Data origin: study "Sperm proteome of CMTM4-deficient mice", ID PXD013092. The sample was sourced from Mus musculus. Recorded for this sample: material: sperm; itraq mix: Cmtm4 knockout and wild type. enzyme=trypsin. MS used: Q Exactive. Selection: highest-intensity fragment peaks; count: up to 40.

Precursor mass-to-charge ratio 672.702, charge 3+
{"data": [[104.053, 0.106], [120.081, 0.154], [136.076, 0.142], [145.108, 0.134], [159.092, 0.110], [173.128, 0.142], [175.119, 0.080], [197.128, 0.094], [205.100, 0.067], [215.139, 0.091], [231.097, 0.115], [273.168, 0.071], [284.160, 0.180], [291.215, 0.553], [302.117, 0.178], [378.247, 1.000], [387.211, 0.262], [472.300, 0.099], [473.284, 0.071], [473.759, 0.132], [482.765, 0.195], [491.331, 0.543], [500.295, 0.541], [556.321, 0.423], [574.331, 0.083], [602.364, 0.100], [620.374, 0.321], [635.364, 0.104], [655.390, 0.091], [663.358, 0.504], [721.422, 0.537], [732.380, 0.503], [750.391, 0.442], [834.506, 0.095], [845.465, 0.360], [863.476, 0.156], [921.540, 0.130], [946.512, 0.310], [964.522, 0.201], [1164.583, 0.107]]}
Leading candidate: [+144.1021]-NQLYSITMSLTEISK[+144.1021]
Probability: 0.99
Chemical formula: C83[13C]6H150N20[15N]2O28S
Calculated monoisotopic mass: 2015.0853 Da
Explained intensity: 79%
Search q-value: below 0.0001
From protein: Cilia- and flagella-associated protein 57 (Cfap57, Q9D180)
Order taken from the database: N1-Q2
Peak identities: y2 at 378.247, y1 at 291.215, y3 at 491.331, b3 at 500.295, y5 at 721.422, b4 at 663.358, b5-H2O at 732.380, b5 at 750.391, b6-H2O at 845.465, y4 at 620.374, b7-H2O at 946.512, b2 at 387.211, b7 at 964.522, b6 at 863.476, immonium Y at 136.076, tag ion at 145.108, y7 at 921.540, TE internal at 231.097, b9-H2O at 1164.583, immonium M at 104.053, a4 at 635.364, y4-H2O at 602.364, a3 at 472.300, y6 at 834.506, IT-H2O internal at 197.128, IT internal at 215.139